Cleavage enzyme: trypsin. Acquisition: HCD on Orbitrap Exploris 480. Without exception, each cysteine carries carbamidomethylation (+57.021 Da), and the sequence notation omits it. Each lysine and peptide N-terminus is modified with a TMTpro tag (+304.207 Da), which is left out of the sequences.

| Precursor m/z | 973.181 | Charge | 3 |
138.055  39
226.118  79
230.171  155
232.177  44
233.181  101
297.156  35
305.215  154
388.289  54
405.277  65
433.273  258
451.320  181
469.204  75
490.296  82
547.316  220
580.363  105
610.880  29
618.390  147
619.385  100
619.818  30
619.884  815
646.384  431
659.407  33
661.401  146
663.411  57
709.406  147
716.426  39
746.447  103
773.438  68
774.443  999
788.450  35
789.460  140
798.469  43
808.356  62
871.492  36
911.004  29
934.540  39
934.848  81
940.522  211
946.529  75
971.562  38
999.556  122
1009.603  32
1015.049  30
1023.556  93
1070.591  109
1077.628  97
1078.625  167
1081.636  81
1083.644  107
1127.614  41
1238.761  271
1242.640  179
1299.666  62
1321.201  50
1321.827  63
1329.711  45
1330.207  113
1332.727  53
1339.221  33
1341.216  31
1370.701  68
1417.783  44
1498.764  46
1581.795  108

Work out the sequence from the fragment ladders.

Precursor at m/z 973.181 and 3+, hence neutral mass 2916.521 Da.

With water plus a proton (19.018) as the starting point, the y ladder from the C-terminus reads:
y1 451.320: +432.302 = K(+304.21)
y2 580.363: +129.043 = E
y3 709.406: +129.043 = E
y5 1238.761: +529.355 = a gap (could be K(+304.21) + P, in either order)
From the last y ion up to MH+: 1678.77 = a gap, left open

b series, N-terminal residue first, counted from a proton (1.007):
b1 433.273: +432.266 = Q with the terminal +304.21
b2 490.296: +57.023 = G
b3 547.316: +57.020 = G
b4 646.384: +99.068 = V
b5 774.443: +128.059 = Q
b6 871.492: +97.049 = P
b7 999.556: +128.064 = Q
b8 1070.591: +71.035 = A
b9 1127.614: +57.023 = G
b10 1242.640: +115.026 = D
b11 1299.666: +57.026 = G
b12 1370.701: +71.035 = A
b13 1498.764: +128.063 = Q

Given the precursor mass, the b ion at 1498.764 and the y ion at 1238.761 break bonds that are 181.01 apart: T(+79.97)

Combined: QGGVQPQAGDGAQT[Phospho][gap 529.355]EEK. These steps give only the mass of each gap.

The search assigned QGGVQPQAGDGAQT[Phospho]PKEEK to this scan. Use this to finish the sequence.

529.355 Da is PK[TMTpro], whose residues add up to 529.355.
Whole peptide: calculated 2916.516 Da, measured 2916.521.

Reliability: 99%
Explained peaks:
774.443  b5
619.884  y5++
646.384  b4
1238.761  y5
433.273  b1
547.316  b3
940.522  parent-H3PO4+++
451.320  y1
1242.640  b10
305.215  tag ion
618.390  a4
709.406  y3
661.401  y6-H3PO4++
789.460  y9-H3PO4++
999.556  b7
1070.591  b8
1581.795  b14-H3PO4
580.363  y2
746.447  a5
1023.556  y14-H3PO4++
490.296  b2
226.118  int. QP
469.204  int. PQAGD
1370.701  b12
405.277  a1
1299.666  b11
1498.764  b13
1127.614  b9
971.562  a7
871.492  b6
297.156  int. PQA
788.450  int. PKEE
659.407  int. PKE
911.004  y12-H3PO4++
610.880  y5-H2O++